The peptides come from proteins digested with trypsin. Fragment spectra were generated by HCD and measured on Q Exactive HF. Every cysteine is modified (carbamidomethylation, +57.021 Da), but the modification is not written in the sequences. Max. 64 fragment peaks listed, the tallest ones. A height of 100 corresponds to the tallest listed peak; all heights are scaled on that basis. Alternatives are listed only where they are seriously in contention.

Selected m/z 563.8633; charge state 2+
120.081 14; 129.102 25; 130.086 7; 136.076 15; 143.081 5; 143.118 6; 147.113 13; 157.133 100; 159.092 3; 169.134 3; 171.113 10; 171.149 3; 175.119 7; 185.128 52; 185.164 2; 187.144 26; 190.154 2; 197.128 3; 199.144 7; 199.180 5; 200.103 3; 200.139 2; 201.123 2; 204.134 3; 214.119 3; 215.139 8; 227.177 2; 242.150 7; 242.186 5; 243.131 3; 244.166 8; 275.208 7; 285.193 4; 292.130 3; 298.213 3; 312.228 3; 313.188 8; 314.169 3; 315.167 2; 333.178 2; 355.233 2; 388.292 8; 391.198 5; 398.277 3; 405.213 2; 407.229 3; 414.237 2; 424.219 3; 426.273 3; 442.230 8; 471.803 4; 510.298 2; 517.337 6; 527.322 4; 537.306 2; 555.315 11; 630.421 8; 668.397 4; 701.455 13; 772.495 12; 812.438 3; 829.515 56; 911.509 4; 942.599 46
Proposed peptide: AILGAALELKK (confidence 50%); or AILGAAIELKK (confidence 50%)
Mass alone cannot separate the I and L versions.
Precursor neutral mass: 1125.712 Da
Peak assignments, taking the likeliest candidate: {"y(1)-H2O": 129.102, "y(1)-NH3": 130.086, "int AA": 143.081, "int LG-CO": 143.118, "y(1)": 147.113, "a(2)": 157.133, "int LG": 171.113, "b(2)": 185.128, "int IL-CO": 199.180, "int GAA": 200.103, "int IL": 227.177, "int LGA": 242.150, "int LK": 242.186, "y(2)": 275.208, "b(3)": 298.213, "int LGAA": 313.188, "int ALE": 314.169, "b(4)": 355.233, "y(3)": 388.292, "a(5)": 398.277, "b(5)": 426.273, "y(9)^2": 471.803, "y(4)": 517.337, "y(5)": 630.421, "y(6)": 701.455, "y(7)": 772.495, "y(8)": 829.515, "y(9)": 942.599}